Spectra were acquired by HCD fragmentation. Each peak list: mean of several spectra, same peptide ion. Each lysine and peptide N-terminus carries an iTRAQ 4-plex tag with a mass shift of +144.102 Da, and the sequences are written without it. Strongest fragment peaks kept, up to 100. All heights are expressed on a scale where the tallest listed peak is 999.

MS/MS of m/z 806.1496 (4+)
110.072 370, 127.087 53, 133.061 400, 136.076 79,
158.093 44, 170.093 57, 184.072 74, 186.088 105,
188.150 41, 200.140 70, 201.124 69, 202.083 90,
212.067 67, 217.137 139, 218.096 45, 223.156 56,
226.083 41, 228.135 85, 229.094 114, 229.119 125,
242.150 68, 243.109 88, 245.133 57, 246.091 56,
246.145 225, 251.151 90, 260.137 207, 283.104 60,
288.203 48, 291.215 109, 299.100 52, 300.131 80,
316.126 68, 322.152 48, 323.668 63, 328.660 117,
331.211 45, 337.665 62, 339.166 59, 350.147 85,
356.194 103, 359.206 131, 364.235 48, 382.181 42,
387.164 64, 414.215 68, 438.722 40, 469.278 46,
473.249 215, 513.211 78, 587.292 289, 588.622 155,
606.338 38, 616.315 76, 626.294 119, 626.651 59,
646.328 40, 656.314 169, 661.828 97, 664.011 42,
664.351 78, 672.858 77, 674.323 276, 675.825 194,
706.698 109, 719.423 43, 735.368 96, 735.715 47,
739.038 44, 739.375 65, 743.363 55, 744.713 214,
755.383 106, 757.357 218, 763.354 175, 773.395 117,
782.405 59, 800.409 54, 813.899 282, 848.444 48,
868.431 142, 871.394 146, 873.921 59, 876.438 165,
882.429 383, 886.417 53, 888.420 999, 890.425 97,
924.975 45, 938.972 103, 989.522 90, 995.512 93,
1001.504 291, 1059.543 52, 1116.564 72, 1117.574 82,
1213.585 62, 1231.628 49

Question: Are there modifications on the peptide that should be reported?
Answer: No reportable modification.

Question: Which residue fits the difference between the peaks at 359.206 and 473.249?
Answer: The spacing of 114.043 matches asparagine (N), whose residue mass is 114.043.

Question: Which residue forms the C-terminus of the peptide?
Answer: Asparagine, N.

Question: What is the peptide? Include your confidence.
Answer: DVNNSVDIPDHYLHILQNLSNNANMLN - 99%

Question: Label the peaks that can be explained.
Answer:
888.420 b7
133.061 y1
882.429 b14^2
110.072 immonium H
1001.504 b8
587.292 b4
813.899 b13^2
674.323 b5
246.145 y2
757.357 b12^2
473.249 b3
744.713 b18^3
260.137 b1
675.825 b11^2
763.354 int PDHYLH
656.314 b5-H2O
588.622 b14^3
871.394 b7-NH3
217.137 int ML-CO
359.206 b2
229.119 y2-NH3
626.294 int PDHYL
773.395 b6
229.094 int NN
706.698 b17^3
755.383 b6-H2O
186.088 int NA
356.194 int LQN
938.972 b15^2
995.512 b16^2
202.083 int NS
251.151 int LH
243.109 int QN
228.135 y2-H2O
350.147 int PDH
300.131 int NNA
136.076 immonium Y
513.211 int PDHY
664.351 b16^3 M+1
184.072 int NS-H2O
1116.564 b18^2
201.124 int LS
316.126 int NNS
414.215 int HYL
242.150 int LQ
387.164 int SNNA
1213.585 b10
782.405 b19^3
873.921 b14-NH3^2
245.133 int ML
246.091 int NM
223.156 int LH-CO
1059.543 b17^2
364.235 int LHI
469.278 int ILQN
331.211 a2
218.096 int NM-CO
158.093 int NA-CO
664.011 b16^3
646.328 a5

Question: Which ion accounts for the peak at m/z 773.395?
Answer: m/z 773.395 represents b6, namely the first 6 residues (DVNNSV), charge 1+.

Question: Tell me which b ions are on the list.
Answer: b1, b2, b3, b4, b5, b6, b7, b8, b10, b11, b12, b13, b14, b15, b16, b17, b18 and b19.

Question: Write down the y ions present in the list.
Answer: y1 and y2.